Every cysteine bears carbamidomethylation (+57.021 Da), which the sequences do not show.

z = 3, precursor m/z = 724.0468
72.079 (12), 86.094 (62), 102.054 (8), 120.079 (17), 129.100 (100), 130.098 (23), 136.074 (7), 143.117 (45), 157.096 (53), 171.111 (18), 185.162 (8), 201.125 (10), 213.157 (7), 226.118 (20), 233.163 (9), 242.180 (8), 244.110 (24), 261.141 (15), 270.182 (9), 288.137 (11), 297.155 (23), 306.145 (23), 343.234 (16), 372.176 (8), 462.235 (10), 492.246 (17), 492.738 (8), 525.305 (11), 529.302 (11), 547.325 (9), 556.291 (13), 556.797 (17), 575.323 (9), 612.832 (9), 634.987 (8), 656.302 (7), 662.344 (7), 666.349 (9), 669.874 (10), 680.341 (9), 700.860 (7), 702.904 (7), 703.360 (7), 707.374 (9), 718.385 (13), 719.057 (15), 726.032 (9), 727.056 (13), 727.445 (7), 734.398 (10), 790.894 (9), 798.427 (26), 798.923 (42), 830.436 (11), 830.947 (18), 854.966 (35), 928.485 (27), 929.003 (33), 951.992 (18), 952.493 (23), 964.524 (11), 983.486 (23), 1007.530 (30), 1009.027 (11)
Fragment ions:
ion	m/z
y3 +PVK	343.234
y5 +GE	529.302
y9	983.486
y9++	492.246
y10++ +K	556.291
y11++ +L	612.832
y14++ +EEL	798.427
y15++ +I	854.966
y16++ +F	928.485
y18++ +SA	1007.530
b2 +GV	157.096
b5 +SAF	462.235
b6 +I	575.323
b3-H2O	226.118
b4-H2O	297.155
a2	129.100
a6	547.325
precursor-NH3+++	718.385
int. SAF-H2O	288.137
int. SAF	306.145
int. IEE	372.176
imm V	72.079
imm L/I	86.094
imm E	102.054
imm F	120.079
y10++ isotope	556.797
y14++ isotope	798.923
Ranking:
1. GVSAFIEELLKPQNDGEPVK, 90%
Calculated mass: 2169.1317 Da
Mass error: -6.1 ppm
Matched intensity: 58%
Bond coverage: 9 of 19
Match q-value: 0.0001
Source protein: Type VI secretion system contractile sheath large subunit (tssC, A0ABR6V3R9)
Species: Pseudomonas taiwanensis
Neutral mass: 2169.119 Da

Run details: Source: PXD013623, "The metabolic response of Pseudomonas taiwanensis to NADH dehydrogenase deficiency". The sample under study is from Pseudomonas taiwanensis. Digestion was done with trypsin. Instrument | 6550 iFunnel Q-TOF LC/MS.